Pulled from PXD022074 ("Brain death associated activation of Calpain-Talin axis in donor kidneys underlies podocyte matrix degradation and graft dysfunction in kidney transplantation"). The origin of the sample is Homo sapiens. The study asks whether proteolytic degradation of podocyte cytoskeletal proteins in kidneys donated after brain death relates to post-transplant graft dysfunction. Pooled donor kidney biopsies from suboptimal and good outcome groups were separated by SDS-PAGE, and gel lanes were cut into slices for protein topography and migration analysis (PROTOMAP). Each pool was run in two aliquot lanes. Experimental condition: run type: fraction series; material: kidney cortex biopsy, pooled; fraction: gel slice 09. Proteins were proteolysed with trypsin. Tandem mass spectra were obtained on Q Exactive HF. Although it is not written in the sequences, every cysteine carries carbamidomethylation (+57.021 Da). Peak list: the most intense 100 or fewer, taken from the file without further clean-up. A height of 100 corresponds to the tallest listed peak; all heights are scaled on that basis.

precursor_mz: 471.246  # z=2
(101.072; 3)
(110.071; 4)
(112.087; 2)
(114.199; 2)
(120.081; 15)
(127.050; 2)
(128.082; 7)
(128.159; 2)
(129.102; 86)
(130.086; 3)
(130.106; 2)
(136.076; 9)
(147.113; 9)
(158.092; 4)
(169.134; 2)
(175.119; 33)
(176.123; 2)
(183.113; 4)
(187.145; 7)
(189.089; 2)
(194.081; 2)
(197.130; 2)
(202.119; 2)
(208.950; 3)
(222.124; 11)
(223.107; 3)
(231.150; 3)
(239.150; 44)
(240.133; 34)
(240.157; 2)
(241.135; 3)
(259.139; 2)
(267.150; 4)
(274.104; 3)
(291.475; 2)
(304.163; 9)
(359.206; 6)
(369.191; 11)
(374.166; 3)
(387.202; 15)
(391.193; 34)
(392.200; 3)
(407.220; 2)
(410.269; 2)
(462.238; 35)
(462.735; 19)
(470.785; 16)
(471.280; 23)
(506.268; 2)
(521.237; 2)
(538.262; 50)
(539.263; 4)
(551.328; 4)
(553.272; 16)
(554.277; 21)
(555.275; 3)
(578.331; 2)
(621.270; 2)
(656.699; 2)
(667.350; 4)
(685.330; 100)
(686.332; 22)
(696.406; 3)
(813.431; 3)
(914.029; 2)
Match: QKFFSER
Posterior probability: 99%
Elemental formula: C43H64N12O12 | Share of listed intensity explained: 60% | Bonds covered: 6 of 6 | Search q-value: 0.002
What each peak is: y5 685.33, y4 538.26, b2-H2O 239.15, precursor-H2O++ 462.24, b2-NH3 240.13, y3 391.19, y1 175.12, y5 isotope 686.33, precursor-H2O++ isotope 462.74, F immonium 120.08, b3-NH3 387.20, y2 304.16, y1-NH3 158.09, b4-H2O++ 267.15, y4 isotope 539.26, a1 101.07, y3 isotope 392.20, b2-NH3 isotope 241.14, y6 813.43, y3-NH3 374.17, R-NH3 immonium 112.09, y4-NH3 521.24, y6++ 407.22, y1 isotope 176.12